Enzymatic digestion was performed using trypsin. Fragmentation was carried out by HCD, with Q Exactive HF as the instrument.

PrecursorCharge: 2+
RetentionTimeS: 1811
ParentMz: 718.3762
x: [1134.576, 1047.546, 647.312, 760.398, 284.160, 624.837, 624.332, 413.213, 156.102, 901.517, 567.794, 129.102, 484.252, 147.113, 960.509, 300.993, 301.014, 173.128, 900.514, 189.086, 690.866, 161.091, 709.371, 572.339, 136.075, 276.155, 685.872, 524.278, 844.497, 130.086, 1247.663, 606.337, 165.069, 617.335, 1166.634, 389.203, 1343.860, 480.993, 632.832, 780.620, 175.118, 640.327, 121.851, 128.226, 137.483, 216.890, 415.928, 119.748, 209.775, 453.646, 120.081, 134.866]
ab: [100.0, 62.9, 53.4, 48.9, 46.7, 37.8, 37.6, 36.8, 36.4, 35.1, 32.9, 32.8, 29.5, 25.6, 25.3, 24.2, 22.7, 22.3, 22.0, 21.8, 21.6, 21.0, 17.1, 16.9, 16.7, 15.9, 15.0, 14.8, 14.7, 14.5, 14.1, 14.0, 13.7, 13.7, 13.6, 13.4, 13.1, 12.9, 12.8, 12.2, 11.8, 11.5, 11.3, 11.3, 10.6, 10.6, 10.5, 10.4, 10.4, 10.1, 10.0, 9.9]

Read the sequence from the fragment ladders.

With m/z 718.3762 and charge 2+, the precursor has a neutral mass of 1434.738 Da.

The y series is read from the C-terminus and starts from water plus a proton (19.018):
y1 147.113: +128.095 = K
y2 276.155: +129.042 = E
y3 413.213: +137.058 = H
y4 484.252: +71.039 = A
y5 647.312: +163.060 = Y
y6 760.398: +113.086 = L/I
y 960.509: +200.111 = a gap (could be L/I + S, or T + V, in either order)
y 1047.546: +87.037 = S
y 1134.576: +87.030 = S
y 1247.663: +113.087 = L/I
From the final y ion to the full peptide (MH+): 188.08 = a gap (could be S + T, in either order)

Reading the b ions from the N-terminus, with a proton (1.007) as the start:
b2 189.086: +188.079 = a gap (could be G + M, or S + T, in either order)
b4 389.203: +200.117 = a gap (could be L/I + S, or T + V, in either order)

Reading, N- to C-terminus: (188.079 Da)LSS(200.111 Da)LYAHEK (unresolved stretches are given as masses). L = Leu or Ile.

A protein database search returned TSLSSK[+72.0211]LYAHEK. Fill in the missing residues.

The gap of 188.079 is TS, calculated 188.080.
The gap of 200.111 is K[+72.0211], calculated 200.116.
Its calculated mass is 1434.735 Da, and the precursor gives 1434.738.

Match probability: 90%
Labelled peaks: y1-H2O (129.102), y1-NH3 (130.086), immonium Y (136.075), y1 (147.113), a2 (161.091), b2 (189.086), y2 (276.155), b3-H2O (284.160), b4 (389.203), y3 (413.213), y4 (484.252), y8^2 (524.278), y9^2 (567.794), y10^2 (624.332), y10^2 M+1 (624.837), y5 (647.312), precursor-H2O^2 (709.371), y6 (760.398), y7 (960.509), y8 (1047.546), y9 (1134.576), y10 (1247.663)